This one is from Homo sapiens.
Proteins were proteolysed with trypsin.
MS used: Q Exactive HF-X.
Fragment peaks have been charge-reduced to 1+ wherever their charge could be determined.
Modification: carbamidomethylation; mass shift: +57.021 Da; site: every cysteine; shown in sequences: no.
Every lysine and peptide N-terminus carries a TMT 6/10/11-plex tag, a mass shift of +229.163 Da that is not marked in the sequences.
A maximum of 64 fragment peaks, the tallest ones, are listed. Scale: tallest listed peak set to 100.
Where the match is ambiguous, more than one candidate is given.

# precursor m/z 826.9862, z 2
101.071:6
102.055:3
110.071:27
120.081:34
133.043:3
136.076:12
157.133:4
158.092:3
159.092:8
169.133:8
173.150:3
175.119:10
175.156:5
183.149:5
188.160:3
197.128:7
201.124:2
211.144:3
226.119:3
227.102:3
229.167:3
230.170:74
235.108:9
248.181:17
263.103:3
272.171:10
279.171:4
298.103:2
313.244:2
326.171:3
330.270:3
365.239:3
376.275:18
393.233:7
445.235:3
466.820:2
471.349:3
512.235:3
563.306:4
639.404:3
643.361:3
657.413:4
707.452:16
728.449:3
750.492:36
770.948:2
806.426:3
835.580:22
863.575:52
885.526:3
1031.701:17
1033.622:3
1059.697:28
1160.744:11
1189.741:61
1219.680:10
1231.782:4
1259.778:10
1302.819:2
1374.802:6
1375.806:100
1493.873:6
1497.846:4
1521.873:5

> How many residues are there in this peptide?
The peptide is 10 residues long.

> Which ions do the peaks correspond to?
intact tag at 230.170 | b3 at 863.575 | b2 at 750.492 | F immonium at 120.081 | b5 at 1059.697 | a3 at 835.580 | a5 at 1031.701 | Y immonium at 136.076 | b7 at 1259.778 | b1 at 393.233 | b8 at 1374.802 | a9 at 1493.873 | b9 at 1521.873 | y2 at 279.171 | a7 at 1231.782 | a1 at 365.239 | int PVE at 326.171 | E immonium at 102.055 | int PVEAD at 512.235

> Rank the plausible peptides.
- YKIPVEADFL - 99%

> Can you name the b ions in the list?
b1, b2, b3, b5, b7, b8 and b9.